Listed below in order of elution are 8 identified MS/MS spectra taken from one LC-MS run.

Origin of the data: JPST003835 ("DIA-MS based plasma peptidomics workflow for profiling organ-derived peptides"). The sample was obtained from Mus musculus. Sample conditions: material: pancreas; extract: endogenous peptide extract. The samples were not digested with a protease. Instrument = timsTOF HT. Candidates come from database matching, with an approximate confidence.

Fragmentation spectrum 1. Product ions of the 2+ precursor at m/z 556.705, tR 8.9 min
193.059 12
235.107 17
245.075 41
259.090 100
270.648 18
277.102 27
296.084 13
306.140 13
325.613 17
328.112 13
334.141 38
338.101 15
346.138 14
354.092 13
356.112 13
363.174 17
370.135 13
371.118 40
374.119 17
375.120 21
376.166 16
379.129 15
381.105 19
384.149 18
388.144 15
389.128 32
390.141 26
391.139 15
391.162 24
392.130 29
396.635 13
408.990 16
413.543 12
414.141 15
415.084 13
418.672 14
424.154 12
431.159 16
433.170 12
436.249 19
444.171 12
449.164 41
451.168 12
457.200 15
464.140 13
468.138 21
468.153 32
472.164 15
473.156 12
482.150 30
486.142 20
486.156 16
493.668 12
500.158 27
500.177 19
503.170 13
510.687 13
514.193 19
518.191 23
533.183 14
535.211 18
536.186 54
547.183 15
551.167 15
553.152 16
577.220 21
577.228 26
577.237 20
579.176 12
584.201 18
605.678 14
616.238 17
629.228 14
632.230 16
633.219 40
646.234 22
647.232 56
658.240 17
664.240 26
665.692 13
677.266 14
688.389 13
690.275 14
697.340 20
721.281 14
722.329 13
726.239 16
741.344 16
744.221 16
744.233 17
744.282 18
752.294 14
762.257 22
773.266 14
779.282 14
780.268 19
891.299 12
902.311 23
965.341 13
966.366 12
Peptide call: GEFDQGSDEE
Assignment confidence: 99%
Competing matches: none found
Molecular formula: C44H61N11O23
Theoretical neutral mass: 1111.3942 Da
Explained peaks: y2-H2O at 259.090; y2 at 277.102; a3 at 306.140; b3 at 334.141; y3-H2O at 374.119; int(DQGS) at 388.144; int(GSDE) at 389.128; int(FDQ) at 391.162; y3 at 392.130; b4-H2O at 431.159; b4 at 449.164; y5 at 536.186; b5 at 577.228; b6-H2O at 616.238; y6-H2O at 646.234; y6 at 664.240; b7 at 721.281; y7-NH3 at 762.257; y7 at 779.282; b9 at 965.341

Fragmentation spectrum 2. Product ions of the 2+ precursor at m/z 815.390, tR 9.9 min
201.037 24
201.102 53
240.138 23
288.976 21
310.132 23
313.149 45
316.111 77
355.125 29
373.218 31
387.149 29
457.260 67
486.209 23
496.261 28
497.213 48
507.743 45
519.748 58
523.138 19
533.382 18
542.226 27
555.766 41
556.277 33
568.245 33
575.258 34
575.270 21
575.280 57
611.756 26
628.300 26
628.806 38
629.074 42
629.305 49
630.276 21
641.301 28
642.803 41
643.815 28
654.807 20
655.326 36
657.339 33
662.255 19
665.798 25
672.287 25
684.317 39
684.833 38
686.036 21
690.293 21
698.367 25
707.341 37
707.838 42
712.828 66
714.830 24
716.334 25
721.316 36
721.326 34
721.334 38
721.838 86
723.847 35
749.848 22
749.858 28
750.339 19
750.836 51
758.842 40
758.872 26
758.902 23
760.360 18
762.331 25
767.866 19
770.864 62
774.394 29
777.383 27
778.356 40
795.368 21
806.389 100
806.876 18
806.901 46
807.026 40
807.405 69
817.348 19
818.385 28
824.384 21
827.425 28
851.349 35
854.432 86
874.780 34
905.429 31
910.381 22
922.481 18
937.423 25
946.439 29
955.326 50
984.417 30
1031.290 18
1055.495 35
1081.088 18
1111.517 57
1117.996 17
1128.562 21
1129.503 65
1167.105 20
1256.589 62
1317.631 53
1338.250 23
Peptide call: (ac)-AAQKDQQKDAEGEGL
Assignment confidence: 99%
Competing matches: none found
Molecular formula: C66H108N20O28
Theoretical neutral mass: 1628.7642 Da
Explained peaks: b3 at 313.149; int(AEGE) at 387.149; b9-NH3^2 at 519.748; b5 at 556.277; y6 at 575.270; b11^2 at 628.300; b11^2+i at 628.806; b11^2+2i at 629.305; y7-H2O at 672.287; b6 at 684.317; y7 at 690.293; b13-NH3^2 at 712.828; y13-NH3^2 at 714.830; b13^2 at 721.334; b14^2 at 749.848; y14-H2O^2 at 749.858; y14-NH3^2 at 750.339; y14^2 at 758.872; b7-NH3 at 795.368; p-H2O^2 at 806.389; p-NH3^2 at 806.876; y8 at 818.385; b8-H2O at 922.481; y9 at 946.439; b9 at 1055.495; y12 at 1317.631

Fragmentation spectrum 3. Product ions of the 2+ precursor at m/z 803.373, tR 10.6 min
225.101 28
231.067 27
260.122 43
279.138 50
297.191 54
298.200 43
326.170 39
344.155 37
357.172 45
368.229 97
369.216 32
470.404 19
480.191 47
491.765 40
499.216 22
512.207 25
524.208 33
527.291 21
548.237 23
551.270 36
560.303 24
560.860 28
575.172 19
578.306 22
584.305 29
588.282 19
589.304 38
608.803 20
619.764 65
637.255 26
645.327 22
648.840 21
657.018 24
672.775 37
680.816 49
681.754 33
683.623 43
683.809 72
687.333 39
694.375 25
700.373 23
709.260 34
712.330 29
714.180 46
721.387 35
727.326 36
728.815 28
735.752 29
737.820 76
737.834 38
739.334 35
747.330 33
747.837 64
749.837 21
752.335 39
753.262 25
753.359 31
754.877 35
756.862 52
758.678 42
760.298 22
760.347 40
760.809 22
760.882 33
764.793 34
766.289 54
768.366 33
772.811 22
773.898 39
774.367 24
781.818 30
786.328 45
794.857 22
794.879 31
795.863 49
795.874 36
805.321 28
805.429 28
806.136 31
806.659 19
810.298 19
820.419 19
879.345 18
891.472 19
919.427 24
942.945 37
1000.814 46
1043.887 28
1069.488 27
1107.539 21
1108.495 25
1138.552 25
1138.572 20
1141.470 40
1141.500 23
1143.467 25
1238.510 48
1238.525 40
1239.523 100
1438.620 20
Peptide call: APAKPPEEASEHDDL
Assignment confidence: 99%
Competing matches: none found
Molecular formula: C68H104N18O27
Theoretical neutral mass: 1604.7318 Da
Explained peaks: b4 at 368.229; y4 at 499.216; y11^2 at 619.764; y12^2 at 683.809; b14-H2O^2 at 728.815; b14^2 at 737.820; y7 at 786.328; p-NH3^2 at 794.857; b8 at 820.419; b9 at 891.472; b11 at 1107.539; y10 at 1141.470; y11 at 1238.510

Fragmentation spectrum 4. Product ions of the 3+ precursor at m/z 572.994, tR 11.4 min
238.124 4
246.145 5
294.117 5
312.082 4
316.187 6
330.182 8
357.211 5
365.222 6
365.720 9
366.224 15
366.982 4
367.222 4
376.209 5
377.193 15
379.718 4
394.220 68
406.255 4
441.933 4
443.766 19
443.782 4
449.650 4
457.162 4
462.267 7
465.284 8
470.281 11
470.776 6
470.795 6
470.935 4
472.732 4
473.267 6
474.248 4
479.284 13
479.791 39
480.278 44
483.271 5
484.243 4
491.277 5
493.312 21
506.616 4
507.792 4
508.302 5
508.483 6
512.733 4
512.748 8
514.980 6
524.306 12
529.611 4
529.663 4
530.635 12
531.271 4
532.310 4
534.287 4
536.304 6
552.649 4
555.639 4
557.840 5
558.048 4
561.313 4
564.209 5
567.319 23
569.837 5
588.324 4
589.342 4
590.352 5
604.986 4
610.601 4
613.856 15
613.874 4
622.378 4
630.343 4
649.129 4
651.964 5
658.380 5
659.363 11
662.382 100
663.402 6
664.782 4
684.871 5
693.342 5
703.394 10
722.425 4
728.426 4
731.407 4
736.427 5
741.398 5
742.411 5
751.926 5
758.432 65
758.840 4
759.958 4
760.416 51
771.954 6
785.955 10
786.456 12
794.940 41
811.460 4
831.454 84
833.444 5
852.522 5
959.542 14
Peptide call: KAGHPPAVKAGGMRIVQ
Assignment confidence: 99%
Competing matches: none found
Molecular formula: C75H129N25O19S
Theoretical neutral mass: 1715.9617 Da
Explained peaks: y2 at 246.145; b7^2 at 330.182; int(PPAV) at 365.222; a4 at 366.224; b4-H2O at 376.209; b4-NH3 at 377.193; b8^2 at 379.718; b4 at 394.220; b9^2 at 443.766; b10-H2O^2 at 470.281; b10-NH3^2 at 470.776; b5-H2O at 473.267; b5-NH3 at 474.248; b10^2 at 479.284; y9^2 at 480.278; b5 at 491.277; int(PPAVK) at 493.312; y15^3 at 506.616; b11^2 at 507.792; b12^2 at 536.304; p-NH3^3 at 567.319; b6 at 588.324; y12^2 at 613.856; b7 at 659.363; y13^2 at 662.382; y6 at 703.394; b15^2 at 736.427; b8-NH3 at 741.398; b8 at 758.432; y7 at 760.416; b16^2 at 785.955; b16^2+i at 786.456; y16^2 at 794.940; y8 at 831.454; y9 at 959.542

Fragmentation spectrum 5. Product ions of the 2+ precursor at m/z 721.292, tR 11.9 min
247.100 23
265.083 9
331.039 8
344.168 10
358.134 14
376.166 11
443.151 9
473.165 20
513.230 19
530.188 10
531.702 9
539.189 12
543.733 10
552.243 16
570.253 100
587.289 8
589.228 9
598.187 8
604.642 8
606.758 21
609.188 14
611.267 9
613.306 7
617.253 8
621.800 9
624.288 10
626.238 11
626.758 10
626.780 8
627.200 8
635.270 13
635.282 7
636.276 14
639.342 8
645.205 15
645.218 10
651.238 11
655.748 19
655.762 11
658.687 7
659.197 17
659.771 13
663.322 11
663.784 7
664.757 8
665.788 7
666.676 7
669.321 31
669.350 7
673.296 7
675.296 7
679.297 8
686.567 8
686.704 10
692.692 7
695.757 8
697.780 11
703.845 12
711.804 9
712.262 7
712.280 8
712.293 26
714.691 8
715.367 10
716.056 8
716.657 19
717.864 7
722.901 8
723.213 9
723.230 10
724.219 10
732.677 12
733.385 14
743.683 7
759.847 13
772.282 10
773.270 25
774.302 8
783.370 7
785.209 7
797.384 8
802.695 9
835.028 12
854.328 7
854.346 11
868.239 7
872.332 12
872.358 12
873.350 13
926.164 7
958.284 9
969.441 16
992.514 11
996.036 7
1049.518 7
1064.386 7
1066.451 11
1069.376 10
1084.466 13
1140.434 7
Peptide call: DGGQDGDQVGHEDL
Assignment confidence: 99%
Competing matches: none found
Molecular formula: C56H84N18O27
Theoretical neutral mass: 1440.5753 Da
Explained peaks: b4 at 358.134; y3 at 376.166; b5 at 473.165; y4 at 513.230; b6 at 530.188; y5-H2O at 552.243; y5 at 570.253; b12-H2O^2 at 589.228; y11^2 at 606.758; y12-NH3^2 at 626.758; b7-H2O at 627.200; y12^2 at 635.270; b7 at 645.205; b13^2 at 655.748; y13^2 at 663.784; y6 at 669.321; p-H2O^2 at 712.293; b8 at 773.270; y7 at 797.384; b9-H2O at 854.328; b9 at 872.332; y9 at 969.441; y10-H2O at 1066.451; y10 at 1084.466

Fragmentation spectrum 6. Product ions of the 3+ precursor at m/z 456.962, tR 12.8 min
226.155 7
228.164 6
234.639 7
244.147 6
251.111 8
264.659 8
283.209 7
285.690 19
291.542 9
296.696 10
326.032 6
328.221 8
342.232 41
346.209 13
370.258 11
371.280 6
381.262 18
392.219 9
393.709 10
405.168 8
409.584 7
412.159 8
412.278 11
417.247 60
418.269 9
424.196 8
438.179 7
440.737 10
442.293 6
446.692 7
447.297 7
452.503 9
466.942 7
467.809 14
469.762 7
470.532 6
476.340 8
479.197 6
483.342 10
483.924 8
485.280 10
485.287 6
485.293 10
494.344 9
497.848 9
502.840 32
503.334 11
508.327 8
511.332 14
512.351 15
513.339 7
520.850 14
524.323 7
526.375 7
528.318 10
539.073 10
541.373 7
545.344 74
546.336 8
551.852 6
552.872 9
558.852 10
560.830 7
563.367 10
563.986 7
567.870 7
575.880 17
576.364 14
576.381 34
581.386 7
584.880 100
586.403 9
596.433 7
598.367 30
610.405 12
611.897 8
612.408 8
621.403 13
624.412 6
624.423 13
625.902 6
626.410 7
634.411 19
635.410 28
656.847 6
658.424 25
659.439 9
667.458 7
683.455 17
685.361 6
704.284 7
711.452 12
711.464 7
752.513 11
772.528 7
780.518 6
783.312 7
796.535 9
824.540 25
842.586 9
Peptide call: TVQRLLLKAKAQ
Assignment confidence: 99%
Competing matches: none found
Molecular formula: C61H113N19O16
Theoretical neutral mass: 1367.8613 Da
Explained peaks: y5-NH3^2 at 264.659; y3 at 346.209; y4 at 417.247; b8-H2O^2 at 467.809; b4 at 485.280; b9-H2O^2 at 503.334; int(QRLL) at 511.332; y9^2 at 520.850; y5-NH3 at 528.318; y5 at 545.344; b10-NH3^2 at 567.870; y10-NH3^2 at 576.364; b10^2 at 576.381; y10^2 at 584.880; b5 at 598.367; b11^2 at 611.897; y11-NH3^2 at 625.902; y11-NH3^2+i at 626.410; y11^2 at 634.411; y6 at 658.424; a6 at 683.455; b6 at 711.452; a7 at 796.535; b7 at 824.540

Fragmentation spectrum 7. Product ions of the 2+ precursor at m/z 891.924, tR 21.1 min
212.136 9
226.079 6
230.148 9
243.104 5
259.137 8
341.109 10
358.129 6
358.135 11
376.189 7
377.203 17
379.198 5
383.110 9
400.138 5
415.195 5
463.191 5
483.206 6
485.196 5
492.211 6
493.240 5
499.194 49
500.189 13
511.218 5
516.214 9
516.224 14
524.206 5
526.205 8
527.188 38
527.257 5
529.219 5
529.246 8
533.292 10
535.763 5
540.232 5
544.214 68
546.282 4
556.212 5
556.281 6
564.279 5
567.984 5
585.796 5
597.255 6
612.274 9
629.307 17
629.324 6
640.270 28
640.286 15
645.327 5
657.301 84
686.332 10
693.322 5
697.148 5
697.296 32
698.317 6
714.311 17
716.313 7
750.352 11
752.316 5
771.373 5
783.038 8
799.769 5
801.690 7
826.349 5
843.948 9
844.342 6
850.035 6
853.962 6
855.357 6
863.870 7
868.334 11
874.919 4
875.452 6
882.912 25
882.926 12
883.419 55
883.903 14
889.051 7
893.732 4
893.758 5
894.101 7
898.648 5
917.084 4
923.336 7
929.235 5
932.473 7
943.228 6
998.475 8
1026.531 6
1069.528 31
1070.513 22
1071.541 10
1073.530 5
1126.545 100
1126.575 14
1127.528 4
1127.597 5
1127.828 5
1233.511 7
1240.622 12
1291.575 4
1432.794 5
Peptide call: QNDWIGPPNNNGVTKE
Assignment confidence: 90%
Competing matches: none found
Molecular formula: C76H115N23O27
Theoretical neutral mass: 1781.8333 Da
Explained peaks: b2-NH3 at 226.079; int(TK) at 230.148; b3-NH3 at 341.109; b3 at 358.135; y3 at 377.203; int(DWI) at 415.195; b4-H2O at 526.205; b4-NH3 at 527.188; y5 at 533.292; b4 at 544.214; a5 at 629.307; y6-H2O at 629.324; b5-NH3 at 640.270; b5 at 657.301; b6-NH3 at 697.296; b6 at 714.311; p-H2O^2 at 882.912; p-NH3^2 at 883.419; y10 at 1069.528; y11 at 1126.545

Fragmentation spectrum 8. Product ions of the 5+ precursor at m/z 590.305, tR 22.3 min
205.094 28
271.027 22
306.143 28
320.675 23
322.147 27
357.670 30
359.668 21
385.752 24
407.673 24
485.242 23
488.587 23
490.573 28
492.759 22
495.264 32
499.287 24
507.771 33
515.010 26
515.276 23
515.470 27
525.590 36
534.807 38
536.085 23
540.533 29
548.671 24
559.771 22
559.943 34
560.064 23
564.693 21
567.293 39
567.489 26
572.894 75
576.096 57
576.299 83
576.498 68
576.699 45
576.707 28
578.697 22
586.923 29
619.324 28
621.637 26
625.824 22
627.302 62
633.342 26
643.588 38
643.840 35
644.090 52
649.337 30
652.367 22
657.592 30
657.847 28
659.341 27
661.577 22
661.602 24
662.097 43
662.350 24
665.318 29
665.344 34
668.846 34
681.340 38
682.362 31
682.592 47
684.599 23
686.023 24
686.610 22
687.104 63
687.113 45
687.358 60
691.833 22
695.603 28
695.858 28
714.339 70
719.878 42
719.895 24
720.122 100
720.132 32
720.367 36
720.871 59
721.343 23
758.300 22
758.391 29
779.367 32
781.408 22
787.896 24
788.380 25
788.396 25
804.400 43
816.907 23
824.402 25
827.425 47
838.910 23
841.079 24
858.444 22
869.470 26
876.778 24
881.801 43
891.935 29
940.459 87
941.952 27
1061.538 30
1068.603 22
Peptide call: APSRNGMILKPHFHKDWQQRVDTW
Assignment confidence: 90%
Competing matches: none found
Molecular formula: C133H199N41O34S
Theoretical neutral mass: 2946.4824 Da
Explained peaks: y1 at 205.094; y2 at 306.143; b7^2 at 357.670; b10^2 at 534.807; y8^2 at 559.771; y23^5 at 576.096; y23^5+i at 576.299; y23^5+2i at 576.498; y23^5+3i at 576.699; y14^3 at 627.302; y10^2 at 681.340; b7 at 714.339; y6 at 804.400; b8 at 827.425; y13^2 at 891.935; y14^2 at 940.459; b10 at 1068.603